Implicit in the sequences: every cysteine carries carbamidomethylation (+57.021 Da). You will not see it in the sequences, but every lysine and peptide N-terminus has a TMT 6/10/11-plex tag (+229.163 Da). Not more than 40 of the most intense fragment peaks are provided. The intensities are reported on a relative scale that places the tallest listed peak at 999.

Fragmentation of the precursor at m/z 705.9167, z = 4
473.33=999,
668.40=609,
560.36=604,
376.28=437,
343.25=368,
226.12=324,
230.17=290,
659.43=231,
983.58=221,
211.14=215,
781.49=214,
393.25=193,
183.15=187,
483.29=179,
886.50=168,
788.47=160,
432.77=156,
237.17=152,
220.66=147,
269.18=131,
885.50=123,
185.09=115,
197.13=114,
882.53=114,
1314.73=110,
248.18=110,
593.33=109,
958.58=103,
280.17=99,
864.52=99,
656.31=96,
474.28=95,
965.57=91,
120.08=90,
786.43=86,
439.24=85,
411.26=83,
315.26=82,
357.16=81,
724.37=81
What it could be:
1. IPPMLTTPLISLPQMGLEVSPK [99%]
Mods: only the fixed ones
Chemical formula: C124[13C]8H224N26[15N]2O34S2
Calculated mass: 2819.6310 Da
Precursor mass error: +2.4 ppm
Cleavages seen: 12 of 21
Observed mass: 2819.638 Da
Peak identities:
473.33=999 "y2",
668.40=609 "b4",
560.36=604 "y3",
376.28=437 "y1",
343.25=368 "b1",
226.12=324 "int(PQ)",
230.17=290 "whole tag",
659.43=231 "y4",
983.58=221 "b7",
211.14=215 "int(PL)",
781.49=214 "b5",
393.25=193 "n/a",
183.15=187 "int(PL-CO)",
483.29=179 "n/a",
886.50=168 "n/a",
788.47=160 "y5",
432.77=156 "n/a",
237.17=152 "y2 2+",
220.66=147 "n/a",
269.18=131 "n/a",
885.50=123 "n/a",
185.09=115 "int(SP)",
197.13=114 "n/a",
882.53=114 "b6",
1314.73=110 "y10",
248.18=110 "n/a",
593.33=109 "n/a",
958.58=103 "y7",
280.17=99 "n/a",
864.52=99 "b6-H2O",
656.31=96 "int(PQMGLE)",
474.28=95 "n/a",
965.57=91 "b7-H2O",
120.08=90 "n/a",
786.43=86 "n/a",
439.24=85 "int(PPML)",
411.26=83 "int(PLIS)",
315.26=82 "a1",
357.16=81 "int(PQM)",
724.37=81 "n/a"

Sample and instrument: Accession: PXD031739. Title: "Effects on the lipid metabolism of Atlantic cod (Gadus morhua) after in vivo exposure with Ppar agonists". The sample originates from Gadus morhua. Juvenile male Atlantic cod were injected with the Ppar agonists WY-14,643 or GW501516 at low and high dose, or with solvent control. Liver proteomics with TMT 10-plex labelling was used to study effects on lipid metabolism. Liver lysed in urea, trypsin digested, TMT 10-plex labelled, high-pH reversed-phase fractionated into 8 fractions, 2-hour nano-LC gradient, Q Exactive HF. The sample: material: liver. Peptides were produced with trypsin as the protease. Fragmentation mode: HCD.